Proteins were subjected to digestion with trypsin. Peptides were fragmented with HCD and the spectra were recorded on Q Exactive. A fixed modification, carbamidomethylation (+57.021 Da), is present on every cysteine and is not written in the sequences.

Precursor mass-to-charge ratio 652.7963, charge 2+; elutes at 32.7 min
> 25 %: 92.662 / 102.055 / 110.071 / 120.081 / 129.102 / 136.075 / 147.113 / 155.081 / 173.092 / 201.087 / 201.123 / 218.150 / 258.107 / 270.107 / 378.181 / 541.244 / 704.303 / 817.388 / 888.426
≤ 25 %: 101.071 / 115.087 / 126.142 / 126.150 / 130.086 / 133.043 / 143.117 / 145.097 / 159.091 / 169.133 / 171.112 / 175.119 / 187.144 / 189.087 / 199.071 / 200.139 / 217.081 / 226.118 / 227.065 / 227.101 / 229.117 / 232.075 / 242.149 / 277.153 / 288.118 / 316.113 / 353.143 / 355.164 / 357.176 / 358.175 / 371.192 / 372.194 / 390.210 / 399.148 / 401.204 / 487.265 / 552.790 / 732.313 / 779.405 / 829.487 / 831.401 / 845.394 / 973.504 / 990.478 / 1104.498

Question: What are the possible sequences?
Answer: AEDTALYYCAK (prob. 99%)

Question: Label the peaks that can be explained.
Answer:
102.055	imm. E
129.102	y1-18
130.086	y1-17
133.043	imm. C(cam)
136.075	imm. Y
147.113	y1
173.092	a2
189.087	int. DT-28
199.071	int. DT-18
200.139	y2-18
201.087	b2
201.123	y2-17
217.081	int. DT
218.150	y2
232.075	int. CA
277.153	int. LY
288.118	a3
316.113	b3
378.181	y3
399.148	b4-18
401.204	int. DTAL
541.244	y4
704.303	y5
817.388	y6
888.426	y7
1104.498	y9

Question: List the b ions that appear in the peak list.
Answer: b2 and b3.

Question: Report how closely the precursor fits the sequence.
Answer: The m/z calculates to 652.7950, so the error is +2.0 ppm.

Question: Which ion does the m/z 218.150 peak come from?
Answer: m/z 218.150 is labelled y2, which refers to the last 2 residues (AK), charge 1+.